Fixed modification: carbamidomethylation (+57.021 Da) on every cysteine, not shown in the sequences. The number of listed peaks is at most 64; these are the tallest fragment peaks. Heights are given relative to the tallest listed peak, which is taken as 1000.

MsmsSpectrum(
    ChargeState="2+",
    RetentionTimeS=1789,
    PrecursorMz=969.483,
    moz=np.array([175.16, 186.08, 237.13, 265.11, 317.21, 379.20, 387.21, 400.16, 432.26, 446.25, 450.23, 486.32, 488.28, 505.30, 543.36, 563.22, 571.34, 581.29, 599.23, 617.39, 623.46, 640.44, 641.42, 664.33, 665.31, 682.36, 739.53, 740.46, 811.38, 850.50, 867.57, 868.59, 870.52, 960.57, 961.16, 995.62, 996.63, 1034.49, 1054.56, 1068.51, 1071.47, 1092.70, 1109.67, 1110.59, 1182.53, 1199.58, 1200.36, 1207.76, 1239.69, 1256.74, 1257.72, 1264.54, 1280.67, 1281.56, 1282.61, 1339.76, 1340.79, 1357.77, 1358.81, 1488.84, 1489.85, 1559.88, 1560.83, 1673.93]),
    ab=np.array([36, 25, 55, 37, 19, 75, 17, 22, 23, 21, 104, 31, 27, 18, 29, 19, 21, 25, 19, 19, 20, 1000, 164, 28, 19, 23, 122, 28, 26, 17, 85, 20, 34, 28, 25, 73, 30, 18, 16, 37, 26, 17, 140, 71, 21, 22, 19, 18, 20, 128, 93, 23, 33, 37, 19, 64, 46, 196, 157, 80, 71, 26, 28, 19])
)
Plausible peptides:
  TYNAMTFNQQVPGPTLR: firm
Mods: none
Molecular formula: C85H132N24O26S
Explained intensity: 87%
Source protein: Copper-containing nitrite reductase (Nmar_1667, A9A1P8)
Residues: 97-113
Species: Nitrosopumilus maritimus
Observed mass: 1936.951 Da
Order not fixed by the main ion series: T1-Y2, P14-L16
Peak assignments: 175.16 y1, 237.13 a2, 265.11 b2, 379.20 b3, 432.26 b4-H2O, 450.23 b4, 486.32 y4, 543.36 y5, 581.29 b5, 623.46 y6-NH3, 640.44 y6, 641.42 y6 iso1, 664.33 b6-H2O, 682.36 b6, 739.53 y7, 740.46 y7 iso1, 811.38 b7-H2O, 850.50 y8-NH3, 867.57 y8, 868.59 y8 iso1, 960.57 precursor-H2O²⁺, 995.62 y9, 996.63 y9 iso1, 1071.47 b9, 1109.67 y10, 1110.59 y10 iso1, 1182.53 b10-NH3, 1199.58 b10, 1239.69 y11-NH3, 1256.74 y11, 1257.72 y11 iso1, 1280.67 b11-H2O, 1281.56 b11-NH3, 1282.61 b11-NH3 iso1, 1339.76 y12-H2O, 1357.77 y12, 1358.81 y12 iso1, 1488.84 y13, 1489.85 y13 iso1, 1559.88 y14, 1560.83 y14 iso1, 1673.93 y15

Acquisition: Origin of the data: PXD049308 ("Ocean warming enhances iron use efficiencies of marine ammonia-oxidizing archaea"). The sample was obtained from Nitrosopumilus maritimus SCM1. Conditions of this sample: strain: SCM1; material: whole cells; medium: trace metal clean medium with 1 mM ammonia. Digestion was done with trypsin. The peptides were measured on Orbitrap Fusion. Expect fragment mass errors of up to 0.5 m/z.